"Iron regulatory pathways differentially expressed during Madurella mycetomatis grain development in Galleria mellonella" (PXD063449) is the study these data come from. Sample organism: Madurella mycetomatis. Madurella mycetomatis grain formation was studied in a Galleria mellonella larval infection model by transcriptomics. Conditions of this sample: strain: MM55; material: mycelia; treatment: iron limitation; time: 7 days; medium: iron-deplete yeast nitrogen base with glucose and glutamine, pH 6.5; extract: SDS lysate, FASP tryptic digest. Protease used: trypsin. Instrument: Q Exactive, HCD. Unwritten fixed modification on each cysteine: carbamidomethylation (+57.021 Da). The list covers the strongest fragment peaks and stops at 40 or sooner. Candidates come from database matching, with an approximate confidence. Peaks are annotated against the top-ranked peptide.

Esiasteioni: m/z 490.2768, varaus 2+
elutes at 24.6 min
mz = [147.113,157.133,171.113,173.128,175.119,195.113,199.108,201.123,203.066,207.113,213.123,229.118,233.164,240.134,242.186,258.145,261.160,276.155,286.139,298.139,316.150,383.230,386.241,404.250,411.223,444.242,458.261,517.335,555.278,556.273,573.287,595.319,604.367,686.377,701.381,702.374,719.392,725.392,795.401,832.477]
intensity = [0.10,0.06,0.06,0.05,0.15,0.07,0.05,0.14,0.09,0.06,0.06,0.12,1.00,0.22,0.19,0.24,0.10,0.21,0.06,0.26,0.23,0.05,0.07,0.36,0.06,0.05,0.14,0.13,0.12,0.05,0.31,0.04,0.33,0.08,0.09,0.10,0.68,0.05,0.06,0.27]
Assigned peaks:
y1+ +K: 147.113
y2+ +E: 276.155
y3+ +K: 404.250
y4+ +L: 517.335
y5+ +S: 604.367
y6+ +D: 719.392
y7+ +L: 832.477
b2+ +FL: 261.160
y2-H2O+: 258.145
y3-H2O+: 386.241
y6-H2O+: 701.381
y6-NH3+: 702.374
a2+: 233.164
int. SL-CO: 173.128
int. SL: 201.123
int. DS: 203.066
int. LD: 229.118
int. LK: 242.186
int. LDS-H2O: 298.139
int. LDS: 316.150
int. DSLK: 444.242
int. SLKE: 458.261
Match: FLDSLKEK
Certainty: 0.99
PTMs: none | Formula: C45H74N10O14 | Precursor error: +0.5 ppm | Bonds covered: 7 of 7 | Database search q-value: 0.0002 | Protein match: Heat shock protein 90 (MMYC01_207924, A0A175VT02) | Residues whose order the peaks leave open: none